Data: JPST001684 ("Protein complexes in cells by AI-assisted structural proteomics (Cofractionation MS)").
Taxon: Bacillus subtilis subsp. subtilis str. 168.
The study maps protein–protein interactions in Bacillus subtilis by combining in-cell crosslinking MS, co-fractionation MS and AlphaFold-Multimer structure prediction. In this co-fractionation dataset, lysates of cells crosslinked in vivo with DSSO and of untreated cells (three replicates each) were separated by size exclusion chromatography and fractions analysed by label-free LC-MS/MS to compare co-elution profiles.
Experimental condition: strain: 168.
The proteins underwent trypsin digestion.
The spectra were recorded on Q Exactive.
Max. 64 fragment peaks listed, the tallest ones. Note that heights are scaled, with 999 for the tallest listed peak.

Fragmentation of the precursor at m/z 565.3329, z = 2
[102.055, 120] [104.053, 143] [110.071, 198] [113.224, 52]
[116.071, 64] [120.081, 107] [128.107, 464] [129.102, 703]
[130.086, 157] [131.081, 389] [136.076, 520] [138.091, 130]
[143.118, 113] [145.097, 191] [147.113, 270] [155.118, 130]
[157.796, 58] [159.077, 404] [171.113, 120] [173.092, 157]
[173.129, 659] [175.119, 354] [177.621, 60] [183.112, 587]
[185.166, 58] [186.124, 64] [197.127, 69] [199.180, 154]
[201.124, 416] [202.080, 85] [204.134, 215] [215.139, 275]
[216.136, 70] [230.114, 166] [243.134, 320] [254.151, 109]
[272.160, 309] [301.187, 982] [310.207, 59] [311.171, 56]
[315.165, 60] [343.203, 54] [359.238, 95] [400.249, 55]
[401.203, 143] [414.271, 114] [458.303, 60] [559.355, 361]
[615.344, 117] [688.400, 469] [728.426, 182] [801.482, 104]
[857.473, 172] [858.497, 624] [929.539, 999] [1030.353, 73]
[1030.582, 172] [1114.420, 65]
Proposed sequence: VTAGLETVAIR, 0.99
Molecular formula: C49H88N14O16
Mass error: +0.9 ppm
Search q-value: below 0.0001
Source protein: Threonylcarbamoyl-AMP synthase (ywlC, P39153)
Organism: Bacillus subtilis
Observed mass: 1128.651 Da
Peak identities: {"929.539": "y9", "173.129": "a2", "858.497": "y8", "183.112": "b2-H2O", "688.400": "y6", "201.124": "b2", "559.355": "y5", "175.119": "y1", "272.160": "b3", "1030.582": "y10", "230.114": "internal TAG", "401.203": "internal GLET", "102.055": "imm E", "254.151": "b3-H2O", "801.482": "y7", "359.238": "y3", "458.303": "y4", "311.171": "b4-H2O"}